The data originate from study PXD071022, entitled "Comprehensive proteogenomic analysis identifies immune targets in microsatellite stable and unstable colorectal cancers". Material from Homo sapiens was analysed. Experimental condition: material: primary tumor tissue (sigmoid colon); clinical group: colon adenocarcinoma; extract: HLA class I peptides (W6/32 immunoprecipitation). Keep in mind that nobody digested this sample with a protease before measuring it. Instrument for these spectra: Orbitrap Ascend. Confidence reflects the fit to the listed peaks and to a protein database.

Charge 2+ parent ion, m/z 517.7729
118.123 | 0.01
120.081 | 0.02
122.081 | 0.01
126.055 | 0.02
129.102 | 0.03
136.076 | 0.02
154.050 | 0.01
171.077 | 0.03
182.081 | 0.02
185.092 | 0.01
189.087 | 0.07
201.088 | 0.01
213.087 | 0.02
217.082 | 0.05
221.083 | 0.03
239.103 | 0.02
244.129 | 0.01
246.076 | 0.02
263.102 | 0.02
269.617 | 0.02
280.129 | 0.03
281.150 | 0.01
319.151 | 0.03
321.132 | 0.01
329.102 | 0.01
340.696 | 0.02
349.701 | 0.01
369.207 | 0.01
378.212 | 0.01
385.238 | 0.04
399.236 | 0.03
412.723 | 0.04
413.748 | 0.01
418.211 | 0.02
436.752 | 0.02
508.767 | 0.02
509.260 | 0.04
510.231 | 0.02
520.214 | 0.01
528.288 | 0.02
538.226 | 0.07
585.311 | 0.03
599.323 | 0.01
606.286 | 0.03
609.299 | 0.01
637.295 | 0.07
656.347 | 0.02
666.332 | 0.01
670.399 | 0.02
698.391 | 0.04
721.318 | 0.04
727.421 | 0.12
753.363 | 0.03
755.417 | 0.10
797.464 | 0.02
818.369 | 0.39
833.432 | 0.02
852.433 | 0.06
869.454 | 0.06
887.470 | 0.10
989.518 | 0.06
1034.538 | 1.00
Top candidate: RENKAGVNF
Confidence: probable
PTMs: none | Molecular formula: C44H71N15O14 | Mass error: +0.7 ppm | Bonds covered: 5 of 8 | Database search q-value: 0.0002 | Protein match: Programmed cell death protein 6 (PDCD6, O75340) | Protein positions: 74-82 | Species: Homo sapiens | Neutral mass: 1033.531 Da
Ions assigned:
118.123 | 0.01 [?]
120.081 | 0.02 [immonium F]
122.081 | 0.01 [?]
126.055 | 0.02 [?]
129.102 | 0.03 [?]
136.076 | 0.02 [?]
154.050 | 0.01 [?]
171.077 | 0.03 [?]
182.081 | 0.02 [?]
185.092 | 0.01 [?]
189.087 | 0.07 [?]
201.088 | 0.01 [?]
213.087 | 0.02 [?]
217.082 | 0.05 [?]
221.083 | 0.03 [?]
239.103 | 0.02 [?]
244.129 | 0.01 [?]
246.076 | 0.02 [?]
263.102 | 0.02 [y2-NH3]
269.617 | 0.02 [?]
280.129 | 0.03 [y2]
281.150 | 0.01 [?]
319.151 | 0.03 [?]
321.132 | 0.01 [?]
329.102 | 0.01 [?]
340.696 | 0.02 [?]
349.701 | 0.01 [?]
369.207 | 0.01 [b7-H2O(2+)]
378.212 | 0.01 [b7(2+)]
385.238 | 0.04 [?]
399.236 | 0.03 [?]
412.723 | 0.04 [?]
413.748 | 0.01 [?]
418.211 | 0.02 [?]
436.752 | 0.02 [?]
508.767 | 0.02 [p-H2O(2+)]
509.260 | 0.04 [p-NH3(2+)]
510.231 | 0.02 [?]
520.214 | 0.01 [?]
528.288 | 0.02 [b4]
538.226 | 0.07 [?]
585.311 | 0.03 [?]
599.323 | 0.01 [b5]
606.286 | 0.03 [?]
609.299 | 0.01 [?]
637.295 | 0.07 [?]
656.347 | 0.02 [b6]
666.332 | 0.01 [?]
670.399 | 0.02 [?]
698.391 | 0.04 [?]
721.318 | 0.04 [?]
727.421 | 0.12 [a7]
753.363 | 0.03 [?]
755.417 | 0.10 [b7]
797.464 | 0.02 [?]
818.369 | 0.39 [?]
833.432 | 0.02 [?]
852.433 | 0.06 [b8-NH3]
869.454 | 0.06 [b8]
887.470 | 0.10 [?]
989.518 | 0.06 [?]
1034.538 | 1.00 [p]
Probable co-eluting peptide: SEPDSTHVY (2+), giving y1 182.081, b2 217.082, y2 281.150, y3 418.211, y5 606.286, y6 721.318, y7 818.369